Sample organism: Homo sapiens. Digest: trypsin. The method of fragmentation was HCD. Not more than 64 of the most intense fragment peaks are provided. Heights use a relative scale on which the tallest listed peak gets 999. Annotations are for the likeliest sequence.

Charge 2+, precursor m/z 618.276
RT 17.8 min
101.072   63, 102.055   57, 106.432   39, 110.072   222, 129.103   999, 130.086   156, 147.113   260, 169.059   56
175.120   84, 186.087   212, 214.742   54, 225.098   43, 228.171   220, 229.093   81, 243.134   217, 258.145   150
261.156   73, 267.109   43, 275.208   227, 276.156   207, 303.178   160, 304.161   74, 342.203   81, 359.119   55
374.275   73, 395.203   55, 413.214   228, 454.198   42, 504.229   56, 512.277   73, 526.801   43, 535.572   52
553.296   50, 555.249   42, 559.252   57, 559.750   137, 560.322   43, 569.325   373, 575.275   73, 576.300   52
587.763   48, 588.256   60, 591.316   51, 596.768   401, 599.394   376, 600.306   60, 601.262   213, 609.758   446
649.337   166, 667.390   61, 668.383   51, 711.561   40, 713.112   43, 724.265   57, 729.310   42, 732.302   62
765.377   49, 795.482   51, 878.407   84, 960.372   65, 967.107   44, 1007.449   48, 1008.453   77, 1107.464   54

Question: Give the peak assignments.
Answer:
| m/z | ion |
|---|---|
| 147.113 | y1 |
| 276.156 | y2 |
| 413.214 | y3 |
| 512.277 | y4 |
| 649.337 | y5 |
| 878.407 | y7 |
| 1007.449 | y8 |
| 504.229 | y8(2+) |
| 229.093 | b2 |
| 724.265 | b6 |
| 129.103 | y1-H2O |
| 130.086 | y1-NH3 |
| 258.145 | y2-H2O |
| 395.203 | y3-H2O |
| 559.252 | y9-H2O(2+) |
| 559.750 | y9-NH3(2+) |
| 609.758 | p-NH3(2+) |
| 359.119 | internal END |
| 101.072 | Imm-Q |
| 102.055 | Imm-E |
| 110.072 | Imm-H |

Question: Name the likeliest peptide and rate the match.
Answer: (carb)-GQENDHVHEK (0.99)

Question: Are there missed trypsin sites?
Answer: It has none.

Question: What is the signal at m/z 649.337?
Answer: mz=649.337; ion=y5; description=the last 5 residues (HVHEK), charge 1+